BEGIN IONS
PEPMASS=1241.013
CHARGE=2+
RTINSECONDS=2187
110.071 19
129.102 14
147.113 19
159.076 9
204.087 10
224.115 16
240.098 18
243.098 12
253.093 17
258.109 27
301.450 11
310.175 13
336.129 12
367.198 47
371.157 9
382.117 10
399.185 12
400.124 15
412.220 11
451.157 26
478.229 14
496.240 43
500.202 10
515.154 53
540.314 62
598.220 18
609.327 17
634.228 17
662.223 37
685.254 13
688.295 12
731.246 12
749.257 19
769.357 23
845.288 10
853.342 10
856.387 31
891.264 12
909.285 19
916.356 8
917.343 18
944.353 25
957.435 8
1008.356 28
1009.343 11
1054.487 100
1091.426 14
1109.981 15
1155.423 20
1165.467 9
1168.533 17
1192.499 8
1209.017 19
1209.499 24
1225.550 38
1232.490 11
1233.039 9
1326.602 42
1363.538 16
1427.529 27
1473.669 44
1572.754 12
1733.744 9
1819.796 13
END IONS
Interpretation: M[Oxidation]DHDFSC[Carbamidomethyl]VFTGNPTSC[Carbamidomethyl]IEGYK
Confidence: almost certain, 99%
Other candidates: none
Modified residues: oxidation on M1, carbamidomethylation on C7 and carbamidomethylation on C16 | Chemical formula: C105H153N27O37S3 | Calculated monoisotopic mass: 2480.0083 Da | Intensity explained: 74% | Bond coverage: 19 of 20 | Precursor neutral mass: 2480.011 Da | Residues whose order the peaks leave open: M1-D2
Explained peaks: 147.113 (y1) | 310.175 (y2) | 367.198 (y3) | 496.240 (y4) | 609.327 (y5) | 769.357 (y6) | 856.387 (y7) | 957.435 (y8) | 1054.487 (y9) | 1168.533 (y10) | 1225.550 (y11) | 1326.602 (y12) | 1473.669 (y13) | 1819.796 (y16) | 1109.981 (y19^2+) | 400.124 (b3) | 515.154 (b4) | 662.223 (b5) | 749.257 (b6) | 909.285 (b7) | 1008.356 (b8) | 1155.423 (b9) | 1427.529 (b12) | 129.102 (y1-H2O) | 478.229 (y4-H2O) | 336.129 (b3-CH4SO) | 382.117 (b3-H2O) | 451.157 (b4-CH4SO) | 685.254 (b6-CH4SO) | 731.246 (b6-H2O) | 845.288 (b7-CH4SO) | 944.353 (b8-CH4SO) | 1091.426 (b9-CH4SO) | 1363.538 (b12-CH4SO) | 634.228 (a5) | 1209.017 (prec-CH4SO^2+) | 1232.490 (prec-NH3^2+) | 159.076 (int TG) | 253.093 (int DH) | 688.295 (int PTSC[Carbamidomethyl]IE) | 110.071 (immonium H)

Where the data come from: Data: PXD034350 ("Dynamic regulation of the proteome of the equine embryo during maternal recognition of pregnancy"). Biological source: Equus caballus. Experimental condition: material: embryo (conceptus). Digestion enzyme: trypsin. Instrument: Q Exactive HF; fragmentation: HCD.